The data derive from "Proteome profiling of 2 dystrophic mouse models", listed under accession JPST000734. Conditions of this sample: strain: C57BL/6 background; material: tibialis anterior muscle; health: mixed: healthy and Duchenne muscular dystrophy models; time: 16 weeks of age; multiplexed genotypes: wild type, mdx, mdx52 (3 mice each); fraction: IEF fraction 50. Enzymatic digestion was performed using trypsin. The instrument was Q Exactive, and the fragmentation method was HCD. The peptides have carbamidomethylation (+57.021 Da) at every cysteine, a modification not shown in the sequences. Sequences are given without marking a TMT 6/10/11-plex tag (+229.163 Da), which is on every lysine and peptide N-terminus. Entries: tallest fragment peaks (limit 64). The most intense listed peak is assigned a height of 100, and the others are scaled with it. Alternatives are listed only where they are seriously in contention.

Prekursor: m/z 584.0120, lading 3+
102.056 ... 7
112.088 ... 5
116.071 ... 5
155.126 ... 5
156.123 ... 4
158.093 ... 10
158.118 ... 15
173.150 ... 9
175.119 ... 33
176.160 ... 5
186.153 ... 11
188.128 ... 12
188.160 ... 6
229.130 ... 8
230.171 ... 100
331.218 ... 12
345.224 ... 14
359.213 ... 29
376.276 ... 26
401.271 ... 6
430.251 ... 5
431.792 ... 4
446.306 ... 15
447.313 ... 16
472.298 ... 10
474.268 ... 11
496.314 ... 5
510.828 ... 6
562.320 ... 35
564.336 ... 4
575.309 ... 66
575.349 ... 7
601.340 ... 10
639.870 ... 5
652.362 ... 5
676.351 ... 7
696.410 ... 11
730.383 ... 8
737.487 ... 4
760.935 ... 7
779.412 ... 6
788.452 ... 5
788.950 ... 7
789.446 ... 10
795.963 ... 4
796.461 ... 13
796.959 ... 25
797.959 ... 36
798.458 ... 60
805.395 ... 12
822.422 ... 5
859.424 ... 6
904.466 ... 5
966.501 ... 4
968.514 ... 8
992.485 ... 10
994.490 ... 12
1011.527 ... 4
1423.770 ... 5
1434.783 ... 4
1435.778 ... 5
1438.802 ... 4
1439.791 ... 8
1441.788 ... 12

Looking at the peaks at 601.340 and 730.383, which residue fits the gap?
The observed gap, 129.043, agrees with the residue mass of glutamate (E), 129.043.

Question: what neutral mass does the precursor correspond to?
1749.014 Da, where the mass equals 3 times (m/z − 1.00728).

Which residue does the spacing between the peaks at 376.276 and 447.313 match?
Delta = 71.037; match: alanine (A) (residue mass 71.037).

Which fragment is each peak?
102.056: immonium E, 230.171: whole tag, 331.218: a1, 359.213: b1, 376.276: y1, 446.306: y4^2+, 447.313: y2, 472.298: b2, 510.828: y5^2+, 575.349: y6^2+, 601.340: b3, 639.870: y7^2+, 652.362: b7^2+, 696.410: y8^2+, 730.383: b4, 859.424: b5

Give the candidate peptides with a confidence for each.
Q[Deamidated]LEEESKAK, probability 99%

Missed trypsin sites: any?
Yes, 1: after K7.

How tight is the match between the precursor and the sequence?
Calculated m/z: 584.0116; error: +0.7 ppm.

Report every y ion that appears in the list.
y1, y2, y4, y5, y6, y7 and y8.